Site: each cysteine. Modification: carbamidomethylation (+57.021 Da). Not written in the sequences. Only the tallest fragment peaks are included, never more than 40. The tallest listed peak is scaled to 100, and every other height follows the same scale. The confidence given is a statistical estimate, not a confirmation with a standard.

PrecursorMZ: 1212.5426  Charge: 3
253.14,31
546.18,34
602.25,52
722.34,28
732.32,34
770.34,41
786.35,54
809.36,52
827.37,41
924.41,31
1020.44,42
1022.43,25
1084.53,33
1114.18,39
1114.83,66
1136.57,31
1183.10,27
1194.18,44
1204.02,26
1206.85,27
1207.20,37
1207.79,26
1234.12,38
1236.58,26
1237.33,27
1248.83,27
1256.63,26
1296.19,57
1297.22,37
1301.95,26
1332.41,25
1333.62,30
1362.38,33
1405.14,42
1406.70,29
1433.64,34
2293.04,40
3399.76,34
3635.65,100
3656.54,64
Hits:
  GSQGSQGPAGPPGPP(ox)GPPGPP(ox)GVSGGGYDFGFEGDFYR [outside chance]
  GSQGSQGPAGPPGPPGPP(ox)GPP(ox)GVSGGGYDFGFEGDFYR [outside chance]
  GSQGSQGPAGPP(ox)GPPGPPGPP(ox)GVSGGGYDFGFEGDFYR [outside chance]
The peaks do not settle the modification site.
Labelled peaks, taking the likeliest candidate: 602.25 [b7] | 770.34 [b9] | 786.35 [y6] | 809.36 [b10-H2O] | 827.37 [b10] | 924.41 [b11] | 1020.44 [y19++] | 1206.85 [precursor-NH3+++] | 1405.14 [y28++] | 1433.64 [y29++]

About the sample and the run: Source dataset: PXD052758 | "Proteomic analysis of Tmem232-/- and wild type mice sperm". Species: Mus musculus. Sample details: material: sperm from caudal epididymis; time: 8 weeks old; multiplexed genotypes: Tmem232 knockout and wild type. Enzyme: trypsin. Instrument of acquisition: timsTOF Pro. These are deconvoluted peaks, so an ion of higher charge, the precursor included, can appear at its 1+ m/z.